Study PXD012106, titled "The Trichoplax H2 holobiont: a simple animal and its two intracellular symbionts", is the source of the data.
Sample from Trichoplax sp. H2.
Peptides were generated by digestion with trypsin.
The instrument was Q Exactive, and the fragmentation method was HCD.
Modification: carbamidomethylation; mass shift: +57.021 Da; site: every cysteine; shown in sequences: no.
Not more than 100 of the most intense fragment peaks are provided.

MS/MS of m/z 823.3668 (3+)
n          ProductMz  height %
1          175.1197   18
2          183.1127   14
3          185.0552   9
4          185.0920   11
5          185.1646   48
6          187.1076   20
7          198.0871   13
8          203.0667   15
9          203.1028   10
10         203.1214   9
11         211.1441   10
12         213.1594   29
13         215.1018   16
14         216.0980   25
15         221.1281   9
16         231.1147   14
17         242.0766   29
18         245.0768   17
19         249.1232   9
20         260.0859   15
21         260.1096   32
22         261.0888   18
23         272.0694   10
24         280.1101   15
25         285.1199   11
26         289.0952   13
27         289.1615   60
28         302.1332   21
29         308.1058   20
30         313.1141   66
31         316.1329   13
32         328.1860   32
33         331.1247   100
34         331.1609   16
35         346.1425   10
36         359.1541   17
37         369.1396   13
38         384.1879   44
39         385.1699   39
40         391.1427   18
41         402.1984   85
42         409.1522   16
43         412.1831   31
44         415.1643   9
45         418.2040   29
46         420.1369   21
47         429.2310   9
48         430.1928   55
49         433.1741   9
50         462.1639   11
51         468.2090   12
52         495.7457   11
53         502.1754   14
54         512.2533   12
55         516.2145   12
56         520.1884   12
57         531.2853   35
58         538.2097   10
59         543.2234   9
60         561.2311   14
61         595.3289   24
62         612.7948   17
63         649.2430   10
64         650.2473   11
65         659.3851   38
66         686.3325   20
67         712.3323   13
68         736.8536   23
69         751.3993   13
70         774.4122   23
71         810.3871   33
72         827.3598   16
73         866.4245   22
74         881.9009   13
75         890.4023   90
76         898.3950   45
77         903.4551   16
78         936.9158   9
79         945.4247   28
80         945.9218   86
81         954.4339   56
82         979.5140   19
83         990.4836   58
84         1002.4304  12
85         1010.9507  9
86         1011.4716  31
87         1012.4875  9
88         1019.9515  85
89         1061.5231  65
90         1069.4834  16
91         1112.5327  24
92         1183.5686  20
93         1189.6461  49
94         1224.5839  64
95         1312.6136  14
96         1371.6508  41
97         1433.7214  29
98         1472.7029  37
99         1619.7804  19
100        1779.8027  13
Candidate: AGSDVMQCFTFYASEDKLENR
Assignment confidence: near certain
Modifications: only the fixed ones | Formula: C105H158N28O37S2 | Monoisotopic mass: 2467.0784 Da | Error: +0.1 ppm | Explained intensity: 67% | From protein: Hcy-binding domain-containing protein (TRIADDRAFT_63716, B3RR62) | Protein positions: 107-127 | Stretches of unproven order: A1-S3
Peak assignments: b4 (331.1247), y14(2+) (890.4023), y15-NH3(2+) (945.9218), y16(2+) (1019.9515), a5 (402.1984), b4-H2O (313.1141), y9 (1061.5231), y10 (1224.5839), y2 (289.1615), y8 (990.4836), y15(2+) (954.4339), b5 (430.1928), y11 (1371.6508), y5 (659.3851), y12 (1472.7029), y4 (531.2853), y13(2+) (810.3871), b5-H2O (412.1831), y3 (418.2040), internal GSD-H2O (242.0766), y15-H2O(2+) (945.4247), b3 (216.0980), y12(2+) (736.8536), y6 (774.4122), internal SDV (302.1332), internal MQC (420.1369), y11(2+) (686.3325), internal DV-CO (187.1076), internal CF (308.1058), y13 (1619.7804), y1 (175.1197), internal CFT-H2O (391.1427), y10(2+) (612.7948), internal ED (245.0768), internal GSDV (359.1541), internal CFT (409.1522), y7 (903.4551), y17(2+) (1069.4834), internal DV (215.1018), internal GSD (260.0859), internal SD (203.0667), internal CF-CO (280.1101), b6 (561.2311), internal VM (231.1147), y14 (1779.8027), b3-H2O (198.0871), internal QC (289.0952), y8(2+) (495.7457), internal DVM (346.1425), internal SDVM (433.1741), internal SD-H2O (185.0552), internal VM-CO (203.1214), internal FT-CO (221.1281), internal FT (249.1232), b6-H2O (543.2234), y16-H2O(2+) (1010.9507)
Likely co-fragmented peptide: IVDEPLLDSAIDFAK, 2+, precursor 823.44. Ions: b2 (213.1594), b3 (328.1860), y7 (751.3993), y8 (866.4245), y9 (979.5140), y11 (1189.6461), y13 (1433.7214)